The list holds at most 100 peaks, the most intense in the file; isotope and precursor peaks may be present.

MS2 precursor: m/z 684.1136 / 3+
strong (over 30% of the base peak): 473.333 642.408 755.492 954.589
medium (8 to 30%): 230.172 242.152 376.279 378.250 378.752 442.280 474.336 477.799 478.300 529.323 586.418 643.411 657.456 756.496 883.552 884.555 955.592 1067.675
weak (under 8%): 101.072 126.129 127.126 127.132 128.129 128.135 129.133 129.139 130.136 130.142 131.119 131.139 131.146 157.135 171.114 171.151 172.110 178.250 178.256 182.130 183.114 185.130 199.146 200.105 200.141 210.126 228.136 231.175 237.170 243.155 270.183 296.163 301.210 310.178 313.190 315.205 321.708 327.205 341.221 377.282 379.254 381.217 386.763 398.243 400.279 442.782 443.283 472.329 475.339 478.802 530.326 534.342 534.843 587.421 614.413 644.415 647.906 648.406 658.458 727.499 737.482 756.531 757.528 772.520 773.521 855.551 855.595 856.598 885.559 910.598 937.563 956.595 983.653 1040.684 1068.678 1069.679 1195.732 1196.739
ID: [+229.1629]-AVEILQAIQVVAIPK[+229.1629]
Confidence: very high, 99%
Elemental formula: C90[13C]8H170N20[15N]2O24; Precursor mass error: +10.8 ppm; Explained intensity: 81%; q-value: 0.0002; Neutral mass: 2049.319 Da; Order not fixed by the main ion series: none
Fragment annotation: y1 = 376.279, y2 = 473.333, y2++ = 237.170, y3 = 586.418, y4 = 657.456, y5 = 756.531, y6 = 855.595, y7 = 983.653, b1 = 301.210, b2 = 400.279, b3 = 529.323, b4 = 642.408, b5 = 755.492, b6 = 883.552, b7 = 954.589, b8 = 1067.675, b9 = 1195.732, b5-H2O = 737.482, b7-NH3 = 937.563, a4 = 614.413, a5 = 727.499, a6 = 855.551, int AI-CO = 157.135, int VA = 171.114, int VV-CO = 171.151, int QA-CO = 172.110, int AI = 185.130, int VV = 199.146, int QA = 200.105, int QV-CO = 200.141, int QV = 228.136, int LQ = 242.152, int VVA = 270.183, int LQA = 313.190, int QVV = 327.205, int IQV = 341.221, int QVVA = 398.243, immonium Q = 101.072, cleaved tag = 230.172, reporter = 126.129, reporter = 127.126, reporter = 127.132, reporter = 128.129, reporter = 128.135, reporter = 129.133, reporter = 129.139, reporter = 130.136, reporter = 130.142, reporter = 131.139, reporter = 131.146, cleaved tag iso1 = 231.175, int LQ iso1 = 243.155, y1 iso1 = 377.282, y2 iso1 = 474.336, y2 iso2 = 475.339, b3 iso1 = 530.326, y3 iso1 = 587.421, b4 iso1 = 643.411, b4 iso2 = 644.415, y4 iso1 = 658.458, b5 iso1 = 756.496, y6 iso1 = 856.598, b6 iso1 = 884.555, b6 iso2 = 885.559, b7 iso1 = 955.592, b7 iso2 = 956.595, b8 iso1 = 1068.678, b8 iso2 = 1069.679, b9 iso1 = 1196.739

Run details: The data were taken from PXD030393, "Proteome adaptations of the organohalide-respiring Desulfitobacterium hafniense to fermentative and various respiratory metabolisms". Species sampled: Desulfitobacterium hafniense DCB-2. Sample details: strain: DCB-2; material: cells; extract: OFF-Gel peptide fraction; fraction: 07. Digestion enzyme: trypsin. Precursors were fragmented using HCD; instrument: Orbitrap Fusion Lumos.